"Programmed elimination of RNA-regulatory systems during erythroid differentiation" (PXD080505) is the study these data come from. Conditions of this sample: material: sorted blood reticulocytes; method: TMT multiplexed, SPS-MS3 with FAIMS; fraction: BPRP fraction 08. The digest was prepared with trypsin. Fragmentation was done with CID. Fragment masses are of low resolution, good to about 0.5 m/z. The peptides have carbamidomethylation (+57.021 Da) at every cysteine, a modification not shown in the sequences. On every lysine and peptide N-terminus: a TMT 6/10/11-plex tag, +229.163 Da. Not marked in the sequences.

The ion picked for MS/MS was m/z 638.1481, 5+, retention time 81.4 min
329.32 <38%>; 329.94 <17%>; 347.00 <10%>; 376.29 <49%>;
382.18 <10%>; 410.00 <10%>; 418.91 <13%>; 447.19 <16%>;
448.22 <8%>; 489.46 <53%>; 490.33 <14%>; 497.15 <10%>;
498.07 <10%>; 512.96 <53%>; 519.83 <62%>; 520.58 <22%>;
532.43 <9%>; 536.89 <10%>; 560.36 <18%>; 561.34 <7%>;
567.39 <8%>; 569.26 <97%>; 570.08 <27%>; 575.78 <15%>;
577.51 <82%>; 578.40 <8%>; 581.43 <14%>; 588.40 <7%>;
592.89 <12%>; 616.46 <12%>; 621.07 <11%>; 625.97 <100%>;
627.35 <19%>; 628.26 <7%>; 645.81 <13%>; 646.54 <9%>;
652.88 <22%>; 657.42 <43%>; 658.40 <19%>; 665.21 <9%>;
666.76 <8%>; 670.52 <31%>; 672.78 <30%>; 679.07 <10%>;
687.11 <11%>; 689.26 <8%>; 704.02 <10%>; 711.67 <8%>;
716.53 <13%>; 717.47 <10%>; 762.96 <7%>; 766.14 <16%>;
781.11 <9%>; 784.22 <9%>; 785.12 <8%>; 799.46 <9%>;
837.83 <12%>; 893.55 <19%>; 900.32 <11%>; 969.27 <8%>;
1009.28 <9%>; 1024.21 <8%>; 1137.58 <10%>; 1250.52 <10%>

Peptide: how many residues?
The peptide is 26 residues long.

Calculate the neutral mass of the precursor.
With 1.00728 as the proton mass, (m/z − 1.00728) × 5 = 3185.704 Da.

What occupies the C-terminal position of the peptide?
Residue: lysine (K).

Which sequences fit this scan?
- TEFTQGMILPTVNGESVDPVGQPALK | confident, 99%

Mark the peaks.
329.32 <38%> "y4^2"; 329.94 <17%> "?"; 347.00 <10%> "?"; 376.29 <49%> "y1";
382.18 <10%> "?"; 410.00 <10%> "?"; 418.91 <13%> "?"; 447.19 <16%> "?";
448.22 <8%> "?"; 489.46 <53%> "y2"; 490.33 <14%> "y2 M+1"; 497.15 <10%> "?";
498.07 <10%> "?"; 512.96 <53%> "b7^2"; 519.83 <62%> "y8^2"; 520.58 <22%> "?";
532.43 <9%> "?"; 536.89 <10%> "?"; 560.36 <18%> "y3"; 561.34 <7%> "y3 M+1";
567.39 <8%> "?"; 569.26 <97%> "b8^2"; 570.08 <27%> "?"; 575.78 <15%> "?";
577.51 <82%> "y9^2"; 578.40 <8%> "?"; 581.43 <14%> "?"; 588.40 <7%> "?";
592.89 <12%> "?"; 616.46 <12%> "?"; 621.07 <11%> "?"; 625.97 <100%> "b9^2";
627.35 <19%> "?"; 628.26 <7%> "?"; 645.81 <13%> "?"; 646.54 <9%> "?";
652.88 <22%> "?"; 657.42 <43%> "y4"; 658.40 <19%> "y4 M+1"; 665.21 <9%> "?";
666.76 <8%> "?"; 670.52 <31%> "y11^2"; 672.78 <30%> "?"; 679.07 <10%> "?";
687.11 <11%> "?"; 689.26 <8%> "?"; 704.02 <10%> "?"; 711.67 <8%> "?";
716.53 <13%> "?"; 717.47 <10%> "?"; 762.96 <7%> "?"; 766.14 <16%> "?";
781.11 <9%> "?"; 784.22 <9%> "?"; 785.12 <8%> "?"; 799.46 <9%> "?";
837.83 <12%> "?"; 893.55 <19%> "b6"; 900.32 <11%> "?"; 969.27 <8%> "y17^2";
1009.28 <9%> "?"; 1024.21 <8%> "?"; 1137.58 <10%> "b8"; 1250.52 <10%> "?"

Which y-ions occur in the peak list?
y1, y2, y3, y4, y8, y9, y11 and y17.